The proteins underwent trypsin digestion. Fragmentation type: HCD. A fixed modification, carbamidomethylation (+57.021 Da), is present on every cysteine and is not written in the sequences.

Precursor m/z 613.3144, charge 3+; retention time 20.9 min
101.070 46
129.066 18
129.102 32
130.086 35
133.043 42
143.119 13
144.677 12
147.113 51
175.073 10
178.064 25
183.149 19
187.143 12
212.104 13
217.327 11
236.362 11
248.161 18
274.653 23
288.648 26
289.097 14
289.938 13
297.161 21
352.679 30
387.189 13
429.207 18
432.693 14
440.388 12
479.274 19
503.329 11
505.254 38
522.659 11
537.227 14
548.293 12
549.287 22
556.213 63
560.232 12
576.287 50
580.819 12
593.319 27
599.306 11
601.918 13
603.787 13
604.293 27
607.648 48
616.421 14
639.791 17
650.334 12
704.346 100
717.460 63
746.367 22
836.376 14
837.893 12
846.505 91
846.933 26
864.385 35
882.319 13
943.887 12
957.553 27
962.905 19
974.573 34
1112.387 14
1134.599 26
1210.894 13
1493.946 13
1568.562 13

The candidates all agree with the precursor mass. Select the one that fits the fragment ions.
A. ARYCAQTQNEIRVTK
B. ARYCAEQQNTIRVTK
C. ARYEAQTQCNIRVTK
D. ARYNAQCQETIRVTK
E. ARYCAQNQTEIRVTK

Best fit: D

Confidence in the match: firm
Assigned peaks: 101.070 (imm. Q) | 129.102 (y1-H2O+) | 130.086 (y1-NH3+) | 133.043 (imm. C(cam)) | 147.113 (y1+) | 248.161 (y2+) | 288.648 (b5++) | 289.097 (int QC) | 352.679 (b6++) | 432.693 (b7++) | 479.274 (y8-NH3++) | 503.329 (y4+) | 505.254 (b4+) | 548.293 (a5+) | 576.287 (b5+) | 607.648 (precursor-NH3+++) | 616.421 (y5+) | 704.346 (b6+) | 717.460 (y6+) | 746.367 (b12++) | 837.893 (b14-NH3++) | 846.505 (y7+) | 864.385 (b7+) | 957.553 (y8-NH3+) | 974.573 (y8+) | 1134.599 (y9+)